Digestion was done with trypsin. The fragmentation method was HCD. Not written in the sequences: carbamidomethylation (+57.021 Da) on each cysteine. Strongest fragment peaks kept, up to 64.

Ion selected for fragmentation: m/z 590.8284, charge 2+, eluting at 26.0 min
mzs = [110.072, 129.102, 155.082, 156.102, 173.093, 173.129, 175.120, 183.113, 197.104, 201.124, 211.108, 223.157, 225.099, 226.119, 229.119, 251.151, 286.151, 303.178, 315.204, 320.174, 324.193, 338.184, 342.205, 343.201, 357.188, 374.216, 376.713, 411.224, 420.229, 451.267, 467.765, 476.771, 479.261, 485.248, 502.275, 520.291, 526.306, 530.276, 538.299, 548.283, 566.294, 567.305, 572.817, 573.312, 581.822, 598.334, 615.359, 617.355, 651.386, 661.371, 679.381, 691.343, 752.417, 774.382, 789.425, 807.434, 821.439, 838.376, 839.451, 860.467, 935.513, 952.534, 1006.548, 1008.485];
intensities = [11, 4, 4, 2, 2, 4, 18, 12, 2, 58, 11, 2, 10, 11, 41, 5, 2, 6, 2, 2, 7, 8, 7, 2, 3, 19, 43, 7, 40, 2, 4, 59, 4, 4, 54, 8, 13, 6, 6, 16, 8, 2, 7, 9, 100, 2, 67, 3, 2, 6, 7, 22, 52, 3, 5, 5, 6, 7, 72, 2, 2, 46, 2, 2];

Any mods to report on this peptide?
None to report.

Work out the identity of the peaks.
175.120 = y1, 303.178 = y2, 374.216 = y3, 502.275 = y4, 615.359 = y5, 752.417 = y6, 376.713 = y6 2+, 839.451 = y7, 420.229 = y7 2+, 952.534 = y8, 476.771 = y8 2+, 526.306 = y9 2+, 229.119 = b2, 342.205 = b3, 566.294 = b5, 679.381 = b6, 807.434 = b7, 286.151 = y2-NH3, 357.188 = y3-NH3, 485.248 = y4-NH3, 598.334 = y5-NH3, 821.439 = y7-H2O, 935.513 = y8-NH3, 467.765 = y8-H2O 2+, 211.108 = b2-H2O, 324.193 = b3-H2O, 411.224 = b4-H2O, 548.283 = b5-H2O, 661.371 = b6-H2O, 789.425 = b7-H2O, 860.467 = b8-H2O, 201.124 = a2, 538.299 = a5, 651.386 = a6, 581.822 = prec-H2O 2+, 197.104 = int. SH-CO, 223.157 = int. HL-CO, 225.099 = int. SH, 251.151 = int. HL, 320.174 = int. LSH-H2O, 338.184 = int. LSH, 451.267 = int. LSHL, 110.072 = imm. H

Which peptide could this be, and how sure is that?
EVLSHLQAQR
Confidence in the match: 0.99

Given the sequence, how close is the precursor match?
The theoretical value, m/z 590.8253, yields a relative error of +5.3 ppm.

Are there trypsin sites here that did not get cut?
It has none.

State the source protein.
Filensin (BFSP1, Q12934), residues 230 to 239.

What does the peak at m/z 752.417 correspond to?
For m/z 752.417, the assignment is y6: the last 6 residues (HLQAQR), charge 1+.